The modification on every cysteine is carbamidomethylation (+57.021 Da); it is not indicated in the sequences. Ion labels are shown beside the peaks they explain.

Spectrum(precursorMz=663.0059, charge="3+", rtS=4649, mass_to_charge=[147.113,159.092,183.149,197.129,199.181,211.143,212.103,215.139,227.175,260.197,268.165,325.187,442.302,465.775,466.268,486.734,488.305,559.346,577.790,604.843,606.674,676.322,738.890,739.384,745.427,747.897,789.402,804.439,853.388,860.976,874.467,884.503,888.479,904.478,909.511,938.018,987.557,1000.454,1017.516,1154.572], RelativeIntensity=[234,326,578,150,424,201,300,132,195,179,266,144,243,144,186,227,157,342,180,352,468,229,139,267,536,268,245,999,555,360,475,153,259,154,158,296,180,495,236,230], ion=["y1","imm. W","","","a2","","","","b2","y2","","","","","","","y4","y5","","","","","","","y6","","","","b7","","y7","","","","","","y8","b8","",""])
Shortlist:
  IIEHMNDFLEWADIIK - confident
PTMs: none; Calculated monoisotopic mass: 1985.9921 Da; Bond coverage: 9 of 15; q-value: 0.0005; From protein: Indole-3-acetaldehyde oxidase (PSYICH_LOCUS9388, A0A9P0D117); Organism: Psylliodes chrysocephalus; Neutral mass: 1985.996 Da; Order taken from the database: E3-D7, D13-I14

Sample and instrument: The biological material was derived from Psylliodes chrysocephalus. Peptides were produced with trypsin as the protease. The mass spectrometer used was Q Exactive, with HCD as the fragmentation method.